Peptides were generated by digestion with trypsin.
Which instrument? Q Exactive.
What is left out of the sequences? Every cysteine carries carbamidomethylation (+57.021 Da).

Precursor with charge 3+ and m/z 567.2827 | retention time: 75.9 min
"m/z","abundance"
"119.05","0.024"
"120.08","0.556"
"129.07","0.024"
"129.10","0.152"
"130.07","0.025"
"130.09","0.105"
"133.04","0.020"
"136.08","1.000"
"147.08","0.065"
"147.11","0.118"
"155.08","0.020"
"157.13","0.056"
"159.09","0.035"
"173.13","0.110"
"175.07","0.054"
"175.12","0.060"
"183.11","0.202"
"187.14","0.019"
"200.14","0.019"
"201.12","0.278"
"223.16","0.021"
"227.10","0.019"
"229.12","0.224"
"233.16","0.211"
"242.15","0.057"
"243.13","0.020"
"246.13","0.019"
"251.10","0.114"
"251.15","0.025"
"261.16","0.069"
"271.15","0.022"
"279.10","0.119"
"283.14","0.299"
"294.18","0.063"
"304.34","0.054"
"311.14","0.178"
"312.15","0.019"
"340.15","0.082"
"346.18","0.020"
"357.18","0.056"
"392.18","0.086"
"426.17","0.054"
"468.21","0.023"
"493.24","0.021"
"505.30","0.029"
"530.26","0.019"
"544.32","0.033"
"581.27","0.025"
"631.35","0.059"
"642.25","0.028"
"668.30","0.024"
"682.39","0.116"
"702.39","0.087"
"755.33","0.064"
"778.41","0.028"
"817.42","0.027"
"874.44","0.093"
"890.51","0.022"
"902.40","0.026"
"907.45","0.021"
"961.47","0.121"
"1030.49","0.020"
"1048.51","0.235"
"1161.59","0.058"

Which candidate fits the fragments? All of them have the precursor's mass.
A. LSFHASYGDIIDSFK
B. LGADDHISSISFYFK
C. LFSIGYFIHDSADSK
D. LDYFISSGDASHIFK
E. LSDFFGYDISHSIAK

It is D, LDYFISSGDASHIFK.

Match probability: 99%
Peak annotations:
120.08 → F immonium
129.10 → y(1)-H2O
130.09 → y(1)-NH3
136.08 → Y immonium
147.08 → internal-SS-CO
147.11 → y(1)
175.07 → internal-SS
201.12 → a(2)
223.16 → internal-HI-CO
229.12 → b(2)
233.16 → internal-FI-CO
251.10 → internal-DY-CO
251.15 → internal-HI
261.16 → internal-FI
279.10 → internal-DY
283.14 → internal-YF-CO
294.18 → y(2)
311.14 → internal-YF
392.18 → b(3)
426.17 → internal-DYF
544.32 → y(4)
631.35 → y(5)
702.39 → y(6)
817.42 → y(7)
874.44 → y(8)
961.47 → y(9)
1030.49 → y(10)-H2O
1048.51 → y(10)
1161.59 → y(11)